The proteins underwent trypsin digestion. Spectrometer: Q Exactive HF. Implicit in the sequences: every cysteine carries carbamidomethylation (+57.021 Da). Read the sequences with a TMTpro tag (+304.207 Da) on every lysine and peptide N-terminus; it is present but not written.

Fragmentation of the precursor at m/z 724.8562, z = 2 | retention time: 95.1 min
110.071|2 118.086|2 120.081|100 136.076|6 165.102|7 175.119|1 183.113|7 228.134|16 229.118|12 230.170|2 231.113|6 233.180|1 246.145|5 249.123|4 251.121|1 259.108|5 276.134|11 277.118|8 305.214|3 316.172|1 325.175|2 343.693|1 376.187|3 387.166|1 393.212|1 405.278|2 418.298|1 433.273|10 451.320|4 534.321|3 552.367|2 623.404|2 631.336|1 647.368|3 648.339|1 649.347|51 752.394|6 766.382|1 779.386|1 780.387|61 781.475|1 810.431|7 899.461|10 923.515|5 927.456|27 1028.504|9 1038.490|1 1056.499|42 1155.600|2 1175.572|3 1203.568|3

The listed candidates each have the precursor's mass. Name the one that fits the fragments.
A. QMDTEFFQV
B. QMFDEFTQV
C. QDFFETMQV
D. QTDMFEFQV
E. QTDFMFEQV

The answer is D.

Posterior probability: 99%
Assigned peaks: 118.086 [y1]; 120.081 [immonium F]; 228.134 [y2-H2O]; 229.118 [y2-NH3]; 246.145 [y2]; 249.123 [internal FE-CO]; 259.108 [internal FE-H2O]; 276.134 [internal FQ]; 277.118 [internal FE]; 305.214 [cleaved tag]; 376.187 [y3-NH3]; 393.212 [y3]; 405.278 [a1]; 433.273 [b1]; 534.321 [b2]; 631.336 [b3-H2O]; 649.347 [b3]; 752.394 [a4]; 780.387 [b4]; 899.461 [a5]; 927.456 [b5]; 1028.504 [a6]; 1038.490 [b6-H2O]; 1056.499 [b6]; 1175.572 [a7]; 1203.568 [b7]